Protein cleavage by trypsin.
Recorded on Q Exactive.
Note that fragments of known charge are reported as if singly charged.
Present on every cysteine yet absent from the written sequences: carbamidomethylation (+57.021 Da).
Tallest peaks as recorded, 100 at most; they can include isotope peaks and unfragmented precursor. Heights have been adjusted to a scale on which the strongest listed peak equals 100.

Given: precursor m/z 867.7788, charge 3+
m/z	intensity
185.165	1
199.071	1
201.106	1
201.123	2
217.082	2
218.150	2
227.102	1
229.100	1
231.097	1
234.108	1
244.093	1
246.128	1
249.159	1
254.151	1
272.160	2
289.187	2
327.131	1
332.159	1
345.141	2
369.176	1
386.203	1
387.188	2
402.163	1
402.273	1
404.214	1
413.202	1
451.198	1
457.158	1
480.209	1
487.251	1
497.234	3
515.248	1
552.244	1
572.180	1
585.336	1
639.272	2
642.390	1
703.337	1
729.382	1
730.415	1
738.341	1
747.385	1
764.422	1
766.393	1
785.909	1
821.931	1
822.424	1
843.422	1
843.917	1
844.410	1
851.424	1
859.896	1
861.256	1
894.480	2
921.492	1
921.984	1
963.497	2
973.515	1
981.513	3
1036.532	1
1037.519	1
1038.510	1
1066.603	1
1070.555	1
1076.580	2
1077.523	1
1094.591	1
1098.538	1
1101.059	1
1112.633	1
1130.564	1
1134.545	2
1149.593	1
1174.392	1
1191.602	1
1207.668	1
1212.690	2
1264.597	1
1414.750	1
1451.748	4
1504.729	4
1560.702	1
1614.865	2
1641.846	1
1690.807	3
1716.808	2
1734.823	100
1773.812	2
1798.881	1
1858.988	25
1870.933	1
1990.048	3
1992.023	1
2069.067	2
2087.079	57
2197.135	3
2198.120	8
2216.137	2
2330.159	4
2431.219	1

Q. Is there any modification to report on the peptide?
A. No, nothing to report.

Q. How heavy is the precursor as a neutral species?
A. 2600.315 Da; that is (m/z − 1.00728) times 3.

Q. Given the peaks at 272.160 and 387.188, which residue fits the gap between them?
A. For a gap of 115.028, the match is aspartate (D), with residue mass 115.027.

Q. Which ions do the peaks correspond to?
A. int(TD-H2O) = 199.071, int(PM-CO) = 201.106, y2-NH3 = 201.123, int(TD) = 217.082, y2 = 218.150, int(PM) = 229.100, int(DQ) = 244.093, b3-H2O = 254.151, b3 = 272.160, y3 = 289.187, int(TDQ-H2O) = 327.131, int(PFS) = 332.159, int(TDQ) = 345.141, b4-H2O = 369.176, b4 = 387.188, y4 = 402.273, a5 = 487.251, b5-H2O = 497.234, b5 = 515.248, y7-H2O = 729.382, y7 = 747.385, y14(2+) = 764.422, y17-NH3(2+) = 921.492, y11 = 1212.690, y13 = 1414.750, y15 = 1614.865, y17 = 1858.988, y18 = 1990.048, y19-H2O = 2069.067, y19 = 2087.079, y20-H2O = 2197.135, y20-NH3 = 2198.120, y21 = 2330.159, y22 = 2431.219

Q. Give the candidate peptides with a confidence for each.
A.
  GLTDQPMPFSLSDRPLVSEELAAK (confidence 99%)

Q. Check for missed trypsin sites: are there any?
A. Missed cleavages: none.